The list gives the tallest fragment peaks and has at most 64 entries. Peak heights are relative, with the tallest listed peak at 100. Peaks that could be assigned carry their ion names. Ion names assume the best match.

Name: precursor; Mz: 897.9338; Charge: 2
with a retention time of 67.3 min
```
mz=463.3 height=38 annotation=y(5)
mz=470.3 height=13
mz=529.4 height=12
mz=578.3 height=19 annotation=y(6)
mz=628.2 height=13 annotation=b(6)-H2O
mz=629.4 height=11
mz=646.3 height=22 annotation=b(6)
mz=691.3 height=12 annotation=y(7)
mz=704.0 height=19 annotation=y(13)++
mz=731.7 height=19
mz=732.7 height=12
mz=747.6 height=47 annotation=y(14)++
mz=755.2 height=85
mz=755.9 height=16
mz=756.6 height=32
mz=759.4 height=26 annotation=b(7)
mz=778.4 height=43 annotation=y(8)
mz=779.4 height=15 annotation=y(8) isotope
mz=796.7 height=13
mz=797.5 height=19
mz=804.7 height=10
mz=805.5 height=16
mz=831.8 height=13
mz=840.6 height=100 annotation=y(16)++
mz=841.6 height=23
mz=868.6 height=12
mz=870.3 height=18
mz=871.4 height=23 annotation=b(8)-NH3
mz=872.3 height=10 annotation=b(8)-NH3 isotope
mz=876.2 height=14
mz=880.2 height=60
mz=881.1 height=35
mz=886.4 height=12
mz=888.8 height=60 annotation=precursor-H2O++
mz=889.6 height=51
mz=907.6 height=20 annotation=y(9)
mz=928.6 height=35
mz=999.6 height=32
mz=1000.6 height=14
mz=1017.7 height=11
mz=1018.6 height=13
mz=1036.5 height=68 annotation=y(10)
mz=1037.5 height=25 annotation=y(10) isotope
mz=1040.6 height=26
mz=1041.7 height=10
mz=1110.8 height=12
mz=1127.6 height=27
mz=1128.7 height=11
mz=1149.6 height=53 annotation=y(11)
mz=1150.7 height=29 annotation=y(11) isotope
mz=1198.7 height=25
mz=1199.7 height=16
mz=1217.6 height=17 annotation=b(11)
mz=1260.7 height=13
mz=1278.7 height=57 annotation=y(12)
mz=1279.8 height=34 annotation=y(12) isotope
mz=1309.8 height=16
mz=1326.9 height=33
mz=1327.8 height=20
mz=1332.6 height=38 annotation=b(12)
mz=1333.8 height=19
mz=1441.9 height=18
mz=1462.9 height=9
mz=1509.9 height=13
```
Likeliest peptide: N[+0.9840]SVSKEIEESIDSATGK (confidence 0.95)
PTMs: deamidation on N1
Chemical formula: C73H123N19O33
Error: -0.0 ppm
Intensity explained: 48%
Cleavages seen: 11 of 16
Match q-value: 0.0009
Protein match: Precursor of the S-layer proteins (slpA, Q183M8)
Protein positions: 590-606
Organism: Clostridioides difficile
Order not fixed by the main ion series: S2-V3, S13-K17

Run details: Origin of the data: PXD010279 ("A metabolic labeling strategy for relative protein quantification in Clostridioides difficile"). Species sampled: Clostridioides difficile 630. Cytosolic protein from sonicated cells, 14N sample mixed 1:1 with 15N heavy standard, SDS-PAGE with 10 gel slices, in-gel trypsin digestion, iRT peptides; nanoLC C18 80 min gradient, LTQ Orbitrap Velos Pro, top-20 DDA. Conditions of this sample: strain: 630Δerm; material: cells; extract: cytosolic protein fraction; medium: brain heart infusion (BHI) complex medium; time: late exponential phase; internal standard: 15N-labelled cells grown on 15N-CDCM. Proteolytic enzyme: trypsin. The instrument was LTQ Orbitrap Velos, and the fragmentation method was CID. Fragment m/z values are accurate only to about 0.5.